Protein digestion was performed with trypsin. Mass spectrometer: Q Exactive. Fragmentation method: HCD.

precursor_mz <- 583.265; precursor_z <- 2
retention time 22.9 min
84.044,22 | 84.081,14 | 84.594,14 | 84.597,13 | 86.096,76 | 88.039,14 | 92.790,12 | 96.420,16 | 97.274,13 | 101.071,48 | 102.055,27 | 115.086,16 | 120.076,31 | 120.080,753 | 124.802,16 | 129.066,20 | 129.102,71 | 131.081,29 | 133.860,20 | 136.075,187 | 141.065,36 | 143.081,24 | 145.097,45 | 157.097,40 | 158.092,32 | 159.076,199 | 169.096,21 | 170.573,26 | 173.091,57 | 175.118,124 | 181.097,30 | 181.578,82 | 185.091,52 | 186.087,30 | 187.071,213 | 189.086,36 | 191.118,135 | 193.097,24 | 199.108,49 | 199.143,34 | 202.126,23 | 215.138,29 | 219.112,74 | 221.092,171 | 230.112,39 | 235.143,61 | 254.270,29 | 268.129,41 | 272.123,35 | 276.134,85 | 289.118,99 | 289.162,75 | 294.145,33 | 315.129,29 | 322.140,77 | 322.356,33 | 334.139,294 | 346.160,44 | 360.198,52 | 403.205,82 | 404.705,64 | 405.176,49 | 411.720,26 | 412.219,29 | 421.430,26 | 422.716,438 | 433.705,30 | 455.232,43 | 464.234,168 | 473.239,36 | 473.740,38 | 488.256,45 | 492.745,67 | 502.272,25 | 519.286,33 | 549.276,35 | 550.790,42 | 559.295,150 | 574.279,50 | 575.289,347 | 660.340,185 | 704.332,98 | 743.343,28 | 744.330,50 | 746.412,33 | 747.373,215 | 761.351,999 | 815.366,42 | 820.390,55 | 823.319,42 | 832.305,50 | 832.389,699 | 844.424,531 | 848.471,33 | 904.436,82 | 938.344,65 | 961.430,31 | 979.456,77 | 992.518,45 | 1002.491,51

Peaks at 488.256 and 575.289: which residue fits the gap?
Here the gap is 87.033, a match for serine (S) with its residue mass of 87.032.

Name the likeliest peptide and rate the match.
DAFAGESQANR [0.99]

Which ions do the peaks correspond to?
84.04: Imm-E-H2O | 88.04: a1+ | 101.07: Imm-Q | 102.06: Imm-E | 120.08: Imm-F | 129.07: internal AG | 158.09: y1-NH3+ | 159.08: a2+ | 175.12: y1+ | 186.09: internal AN | 187.07: b2+ | 191.12: internal AF-CO | 219.11: internal AF | 276.13: internal FAG | 289.16: y2+ | 334.14: b3+ | 360.20: y3+ | 405.18: b4+ | 488.26: y4+ | 575.29: y5+ | 704.33: y6+ | 743.34: y7-H2O+ | 744.33: y7-NH3+ | 761.35: y7+ | 815.37: y8-NH3+ | 832.39: y8+ | 979.46: y9+

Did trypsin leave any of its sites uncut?
None.